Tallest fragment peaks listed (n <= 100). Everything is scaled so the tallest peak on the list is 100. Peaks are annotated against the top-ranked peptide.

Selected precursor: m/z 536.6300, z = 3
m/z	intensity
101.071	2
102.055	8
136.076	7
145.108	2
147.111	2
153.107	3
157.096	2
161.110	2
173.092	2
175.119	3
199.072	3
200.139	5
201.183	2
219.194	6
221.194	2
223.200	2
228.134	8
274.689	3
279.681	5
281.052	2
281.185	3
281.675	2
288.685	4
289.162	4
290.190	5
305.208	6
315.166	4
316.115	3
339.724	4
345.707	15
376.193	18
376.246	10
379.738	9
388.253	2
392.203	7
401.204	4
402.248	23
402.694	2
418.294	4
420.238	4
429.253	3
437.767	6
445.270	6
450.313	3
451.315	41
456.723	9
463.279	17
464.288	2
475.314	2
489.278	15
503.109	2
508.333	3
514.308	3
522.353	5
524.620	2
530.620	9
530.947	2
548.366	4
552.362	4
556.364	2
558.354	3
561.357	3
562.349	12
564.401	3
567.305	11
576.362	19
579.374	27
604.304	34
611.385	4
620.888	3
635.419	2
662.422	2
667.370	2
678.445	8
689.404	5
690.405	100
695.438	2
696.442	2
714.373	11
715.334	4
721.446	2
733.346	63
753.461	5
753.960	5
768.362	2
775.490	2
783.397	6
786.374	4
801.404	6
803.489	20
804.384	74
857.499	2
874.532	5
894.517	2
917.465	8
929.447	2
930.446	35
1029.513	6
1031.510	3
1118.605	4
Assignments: 101.07: immonium Q | 102.06: immonium E | 281.68: y2-NH3^2 | 290.19: y2^2 | 339.72: y3^2 | 420.24: b1 | 451.32: y1 | 562.35: y2-NH3 | 567.31: b2 | 579.37: y2 | 678.45: y3 | 714.37: b3 | 783.40: b4-H2O | 801.40: b4 | 894.52: y5 | 930.45: b5 | 1029.51: b6
Suggested sequence: (itraq8)-DFFSEVQK(itraq8)
Est. probability: 0.95
Not ruled out: n/a
Modified residues: an iTRAQ 8-plex tag on the N-terminus and an iTRAQ 8-plex tag on K8 | Theoretical neutral mass: 1606.8816 Da | Precursor error: -8.4 ppm | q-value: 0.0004 | Protein match: Transketolase (PTTT1_LOCUS46362, A0A8J9SVE5) | Location: 311-318 | Taxon: Phaeodactylum tricornutum | Residues the ladder does not order: none
Apparently also in the isolation window: (itraq8)-ASLNIAEDLSNR [z=3] - 175.12: y1 | 289.16: y2 | 376.19: y3 | 463.28: b2 | 489.28: y4 | 576.36: b3 | 604.30: y5 | 690.41: b4 | 733.35: y6 | 803.49: b5 | 804.38: y7 | 917.47: y8 | 1031.51: y9

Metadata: The biological material was derived from Phaeodactylum tricornutum. The sample: material: cells. Proteins were cut into peptides with trypsin. Data were collected on LTQ Orbitrap Velos.